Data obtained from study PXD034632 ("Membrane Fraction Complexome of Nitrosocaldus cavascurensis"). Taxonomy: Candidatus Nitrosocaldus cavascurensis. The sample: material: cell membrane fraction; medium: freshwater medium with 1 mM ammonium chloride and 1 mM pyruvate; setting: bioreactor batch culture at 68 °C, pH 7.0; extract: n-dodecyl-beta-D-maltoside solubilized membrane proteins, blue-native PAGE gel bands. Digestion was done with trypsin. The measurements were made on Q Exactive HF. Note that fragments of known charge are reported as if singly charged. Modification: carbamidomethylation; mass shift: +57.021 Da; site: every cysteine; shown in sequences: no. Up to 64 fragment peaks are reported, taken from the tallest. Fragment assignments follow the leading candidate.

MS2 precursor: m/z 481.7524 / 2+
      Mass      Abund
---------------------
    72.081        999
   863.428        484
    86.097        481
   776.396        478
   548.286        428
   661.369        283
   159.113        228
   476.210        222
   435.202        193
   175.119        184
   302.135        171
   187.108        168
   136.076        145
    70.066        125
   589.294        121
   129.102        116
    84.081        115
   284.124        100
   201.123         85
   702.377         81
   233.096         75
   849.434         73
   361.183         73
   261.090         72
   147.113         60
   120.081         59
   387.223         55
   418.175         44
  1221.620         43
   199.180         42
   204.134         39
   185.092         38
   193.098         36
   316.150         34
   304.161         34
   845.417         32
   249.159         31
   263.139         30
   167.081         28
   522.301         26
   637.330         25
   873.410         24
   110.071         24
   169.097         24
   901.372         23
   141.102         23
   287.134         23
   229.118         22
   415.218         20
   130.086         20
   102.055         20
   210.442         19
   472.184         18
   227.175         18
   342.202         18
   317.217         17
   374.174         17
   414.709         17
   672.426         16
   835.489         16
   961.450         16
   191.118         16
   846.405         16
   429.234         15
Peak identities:
175.12	y1 +R
304.16	y2 +E
435.20	y3 +M
548.29	y4 +I
661.37	y5 +I
776.40	y6 +D
863.43	y7 +S
187.11	b2 +VS
302.14	b3 +D
415.22	b4 +I
287.13	y2-NH3
418.18	y3-NH3
845.42	y7-H2O
846.41	y7-NH3
169.10	b2-H2O
284.12	b3-H2O
159.11	a2
387.22	a4
199.18	int II-CO
201.12	int DI-CO
227.18	int II
229.12	int DI
233.10	int ME-CO
261.09	int ME
316.15	int SDI
342.20	int DII
374.17	int IME
429.23	int SDII
72.08	imm. V
86.10	imm. L/I
102.06	imm. E
Candidates, best first:
- VSDIIMER (secure)
Theoretical neutral mass: 961.4903 Da | Precursor mass error: -0.0 ppm | Bond coverage: 7 of 7 | Organism: Candidatus Nitrosocaldus